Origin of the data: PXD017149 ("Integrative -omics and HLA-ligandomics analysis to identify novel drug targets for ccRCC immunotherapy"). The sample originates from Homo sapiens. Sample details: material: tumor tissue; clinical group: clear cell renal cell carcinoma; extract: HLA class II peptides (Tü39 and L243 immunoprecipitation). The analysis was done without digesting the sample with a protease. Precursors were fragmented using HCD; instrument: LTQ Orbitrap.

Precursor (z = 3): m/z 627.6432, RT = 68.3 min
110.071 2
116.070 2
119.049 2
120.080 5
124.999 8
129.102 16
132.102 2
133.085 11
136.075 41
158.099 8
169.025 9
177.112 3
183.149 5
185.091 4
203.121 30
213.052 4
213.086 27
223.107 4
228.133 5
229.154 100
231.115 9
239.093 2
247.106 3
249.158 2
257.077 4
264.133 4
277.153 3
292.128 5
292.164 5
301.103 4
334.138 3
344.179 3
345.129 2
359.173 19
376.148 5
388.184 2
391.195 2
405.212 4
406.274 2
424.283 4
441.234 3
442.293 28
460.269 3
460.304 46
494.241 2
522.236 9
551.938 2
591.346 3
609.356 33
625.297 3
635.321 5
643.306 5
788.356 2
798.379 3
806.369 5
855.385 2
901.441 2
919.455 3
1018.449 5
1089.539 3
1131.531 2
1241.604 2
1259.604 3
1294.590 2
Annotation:
m/z 132.102: y1
m/z 136.075: Y immonium
m/z 185.091: internal-PD-CO
m/z 203.121: a2
m/z 213.086: internal-PD
m/z 228.133: internal-VQ
m/z 229.154: y2
m/z 231.115: b2
m/z 249.158: internal-YI-CO
m/z 264.133: internal-QY-CO
m/z 277.153: internal-YI
m/z 292.128: internal-QY
m/z 292.164: internal-YK
m/z 344.179: y3
m/z 359.173: b3
m/z 376.148: internal-YPD
m/z 391.195: internal-VQY
m/z 405.212: internal-QYI
m/z 441.234: y4
m/z 494.241: a4
m/z 522.236: b4
m/z 635.321: b5
m/z 798.379: b6
m/z 1089.539: b8
m/z 1259.604: b10-H2O
Sequence: MVQYIYKYTSYPDPI
Reliability: 99%
Competing matches: none in contention
Modified residues: none
Monoisotopic mass: 1879.9066 Da
Precursor error: +0.6 ppm
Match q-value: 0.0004
Taxon: Homo sapiens
Measured neutral mass: 1879.908 Da
Stretches of unproven order: M1-V2, K7-Y8, T9-Y11